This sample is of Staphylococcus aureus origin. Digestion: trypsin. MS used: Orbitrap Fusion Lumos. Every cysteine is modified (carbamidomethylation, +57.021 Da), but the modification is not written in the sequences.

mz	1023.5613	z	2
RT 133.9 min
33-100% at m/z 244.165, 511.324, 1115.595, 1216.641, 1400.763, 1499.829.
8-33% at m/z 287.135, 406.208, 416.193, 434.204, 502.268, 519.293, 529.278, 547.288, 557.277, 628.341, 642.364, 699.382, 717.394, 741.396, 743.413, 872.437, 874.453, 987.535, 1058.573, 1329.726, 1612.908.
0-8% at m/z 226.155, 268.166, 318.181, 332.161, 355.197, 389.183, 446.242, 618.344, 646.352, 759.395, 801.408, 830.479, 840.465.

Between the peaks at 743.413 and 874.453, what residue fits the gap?
The difference is 131.040, which corresponds to methionine (M), residue mass 131.040.

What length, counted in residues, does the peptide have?
The peptide has 21 residues.

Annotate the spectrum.
226.155	y2-H2O
244.165	y2
268.166	int(PGL)
287.135	b4
318.181	int(GFI)
406.208	a5
416.193	b5-H2O
434.204	b5
511.324	y5
519.293	a6
529.278	b6-H2O
547.288	b6
628.341	b7-H2O
642.364	y6
646.352	b7
699.382	b8-H2O
717.394	b8
743.413	y7
830.479	b9
874.453	y8
987.535	y9
1058.573	y10
1115.595	y11
1216.641	y12
1329.726	y13
1400.763	y14
1499.829	y15
1612.908	y16

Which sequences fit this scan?
TGAGFIVALTGAIMTMPGLPK (confidence 0.99)

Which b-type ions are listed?
b4, b5, b6, b7, b8 and b9.